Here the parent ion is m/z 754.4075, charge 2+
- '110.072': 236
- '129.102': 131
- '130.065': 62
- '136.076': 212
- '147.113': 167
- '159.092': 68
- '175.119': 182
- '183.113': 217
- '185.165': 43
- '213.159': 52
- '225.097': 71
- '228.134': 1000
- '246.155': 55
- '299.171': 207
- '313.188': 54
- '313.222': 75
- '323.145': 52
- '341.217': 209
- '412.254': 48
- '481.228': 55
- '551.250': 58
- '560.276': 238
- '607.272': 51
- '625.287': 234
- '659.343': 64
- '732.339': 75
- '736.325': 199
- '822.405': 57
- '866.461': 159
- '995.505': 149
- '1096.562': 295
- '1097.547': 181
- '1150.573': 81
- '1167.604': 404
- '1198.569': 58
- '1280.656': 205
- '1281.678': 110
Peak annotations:
* 228.134 = b3
* 1167.604 = y10
* 1096.562 = y9
* 625.287 = y5
* 136.076 = immonium Y
* 341.217 = b4
* 147.113 = y1
* 866.461 = y7
* 995.505 = y8
* 129.102 = y1-18
* 1150.573 = y10-17
* 313.222 = a4
* 213.159 = internal VI
* 607.272 = y5-18
* 412.254 = b5
* 185.165 = internal VI-28
Candidate: GAVIATELKNNSYK
Confidence: firm, 99%
Modified residues: none
Formula: C66H110N18O22
Calculated mass: 1506.8042 Da
Explained intensity: 57%
Backbone bonds with an ion: 7 of 13
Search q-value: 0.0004
Protein match: Eukaryotic translation initiation factor 3 subunit D (EIF3D, O15371)
Residues: 418-431
Protein's organism: Homo sapiens
Observed mass: 1506.800 Da

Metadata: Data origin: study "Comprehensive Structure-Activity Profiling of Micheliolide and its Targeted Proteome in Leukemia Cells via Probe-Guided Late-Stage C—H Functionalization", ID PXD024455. organism=Homo sapiens. Sample details: strain: M9-ENL1; material: cell lysate; extract: neutravidin pull-down with biotinylated micheliolide probe. Proteolysis was carried out with trypsin. These are HCD spectra acquired on Q Exactive Plus.